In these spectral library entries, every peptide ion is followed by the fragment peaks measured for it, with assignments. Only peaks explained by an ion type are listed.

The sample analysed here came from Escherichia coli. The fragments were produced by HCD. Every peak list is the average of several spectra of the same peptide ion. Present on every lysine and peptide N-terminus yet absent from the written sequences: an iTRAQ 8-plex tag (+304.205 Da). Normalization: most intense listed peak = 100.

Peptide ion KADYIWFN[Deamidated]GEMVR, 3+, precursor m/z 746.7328
mz[462.292]=100 (b3 2+)
mz[591.295]=62 (y5)
mz[175.120]=58 (y1)
mz[543.824]=43 (b4 2+)
mz[159.092]=31 (imm. W)
mz[136.076]=31 (imm. Y)
mz[706.319]=28 (y6)
mz[853.389]=26 (y7)
mz[305.211]=26 (intact tag)
mz[369.259]=24 (b1 2+)
mz[1039.471]=23 (y8)
mz[600.366]=23 (b5 2+)
mz[1315.614]=15 (y10)
mz[104.054]=12 (imm. M)
mz[405.229]=10 (y3)
mz[404.778]=9 (b2 2+)
mz[158.093]=8 (y1-NH3)
mz[1152.554]=8 (y9)
mz[102.056]=8 (imm. E)
mz[257.162]=7 (y2-NH3)
mz[1086.633]=7 (b4)
Conf.: almost certain

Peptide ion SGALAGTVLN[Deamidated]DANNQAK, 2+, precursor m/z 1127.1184
mz[520.305]=100 (b3)
mz[633.391]=88 (b4)
mz[451.319]=81 (y1)
mz[704.430]=68 (b5)
mz[1074.663]=44 (b9)
mz[392.244]=41 (b1)
mz[522.359]=41 (y2)
mz[961.570]=40 (b8)
mz[1179.608]=40 (y8)
mz[862.502]=38 (b7)
mz[492.310]=36 (a3)
mz[1064.572]=33 (y7)
mz[1189.683]=31 (b10)
mz[949.545]=30 (y6)
mz[305.212]=28 (intact tag)
mz[449.270]=27 (b2)
mz[943.563]=26 (b8-H2O)
mz[761.448]=22 (b6)
mz[844.484]=22 (b7-H2O)
mz[1304.699]=21 (b11)
mz[1180.597]=21 (y8 isotope)
mz[1075.649]=20 (b9 isotope)
mz[1118.608]=18 (p-NH3 2+)
mz[1292.669]=17 (y9)
mz[605.396]=16 (a4)
mz[650.416]=15 (y3)
mz[1391.745]=13 (y10)
mz[1549.821]=11 (y12)
mz[878.508]=8 (y5)
mz[1620.849]=7 (y13)
mz[764.466]=6 (y4)
mz[1802.925]=6 (b16)
mz[431.256]=6 (b2-H2O)
Conf.: almost certain